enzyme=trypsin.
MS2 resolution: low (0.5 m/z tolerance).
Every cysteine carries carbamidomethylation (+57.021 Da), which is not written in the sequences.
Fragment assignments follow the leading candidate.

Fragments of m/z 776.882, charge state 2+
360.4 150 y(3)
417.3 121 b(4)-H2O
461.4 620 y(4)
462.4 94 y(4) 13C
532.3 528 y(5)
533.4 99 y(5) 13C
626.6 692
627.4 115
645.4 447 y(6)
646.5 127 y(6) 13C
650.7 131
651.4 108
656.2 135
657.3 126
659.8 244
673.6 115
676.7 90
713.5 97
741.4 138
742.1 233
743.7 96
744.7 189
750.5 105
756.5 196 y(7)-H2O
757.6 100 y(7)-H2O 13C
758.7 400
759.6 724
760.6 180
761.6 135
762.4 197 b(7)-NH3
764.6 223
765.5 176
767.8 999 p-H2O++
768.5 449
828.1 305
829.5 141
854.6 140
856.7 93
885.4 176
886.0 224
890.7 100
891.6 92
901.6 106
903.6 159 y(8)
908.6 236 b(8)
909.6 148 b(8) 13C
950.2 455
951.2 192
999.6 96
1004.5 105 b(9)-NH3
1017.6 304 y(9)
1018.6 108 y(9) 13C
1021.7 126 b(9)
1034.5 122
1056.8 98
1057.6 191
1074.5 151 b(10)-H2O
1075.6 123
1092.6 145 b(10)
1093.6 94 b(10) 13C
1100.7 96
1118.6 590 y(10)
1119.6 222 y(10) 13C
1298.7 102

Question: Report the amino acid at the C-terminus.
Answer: The residue is arginine (R).

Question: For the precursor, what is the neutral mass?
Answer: The expression (m/z − 1.00728) × 2 evaluates to 1551.749 Da.

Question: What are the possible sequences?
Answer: {"SFSITNEELATQGR": "almost certain, 99%"}